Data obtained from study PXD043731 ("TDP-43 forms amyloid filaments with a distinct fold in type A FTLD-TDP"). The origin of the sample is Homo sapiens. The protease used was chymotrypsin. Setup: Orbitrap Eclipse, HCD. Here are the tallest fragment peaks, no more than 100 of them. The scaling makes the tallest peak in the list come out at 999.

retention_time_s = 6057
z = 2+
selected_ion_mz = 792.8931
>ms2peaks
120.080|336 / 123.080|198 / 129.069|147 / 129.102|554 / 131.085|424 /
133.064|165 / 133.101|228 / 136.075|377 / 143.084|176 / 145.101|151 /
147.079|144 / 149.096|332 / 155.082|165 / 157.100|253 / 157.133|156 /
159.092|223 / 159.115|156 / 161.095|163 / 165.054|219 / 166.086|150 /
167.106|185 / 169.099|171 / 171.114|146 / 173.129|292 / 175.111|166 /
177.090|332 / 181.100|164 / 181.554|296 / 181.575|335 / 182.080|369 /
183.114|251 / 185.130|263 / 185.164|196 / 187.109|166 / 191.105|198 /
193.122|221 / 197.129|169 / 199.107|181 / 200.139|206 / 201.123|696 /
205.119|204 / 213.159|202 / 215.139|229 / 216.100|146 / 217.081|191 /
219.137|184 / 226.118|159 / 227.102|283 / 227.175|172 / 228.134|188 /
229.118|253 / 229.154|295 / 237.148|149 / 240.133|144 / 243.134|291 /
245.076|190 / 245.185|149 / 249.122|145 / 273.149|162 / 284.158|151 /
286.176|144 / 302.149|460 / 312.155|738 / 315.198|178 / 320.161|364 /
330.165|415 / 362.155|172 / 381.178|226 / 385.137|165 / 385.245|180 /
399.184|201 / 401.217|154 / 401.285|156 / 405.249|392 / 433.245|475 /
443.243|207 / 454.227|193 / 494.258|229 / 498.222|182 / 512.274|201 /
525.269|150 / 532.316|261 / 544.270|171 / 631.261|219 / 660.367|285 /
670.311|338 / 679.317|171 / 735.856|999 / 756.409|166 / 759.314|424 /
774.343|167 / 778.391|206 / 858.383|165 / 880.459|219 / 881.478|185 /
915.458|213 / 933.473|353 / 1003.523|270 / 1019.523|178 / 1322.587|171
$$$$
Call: FTAIVQGDTLEDIY
Reliability: high, 90%
Mods: none
Elemental formula: C72H109N15O25
Error: -0.2 ppm
Share of listed intensity explained: 17%
Bonds covered: 7 of 13
Specificity: one end was not made by the enzyme
Peak annotations:
imm F	120.08
imm Y	136.08
y1	182.08
b2	249.12
b3-H2O	302.15
b3	320.16
a4	405.25
b4	433.25
b5	532.32
b6	660.37
b9-H2O	915.46
b9	933.47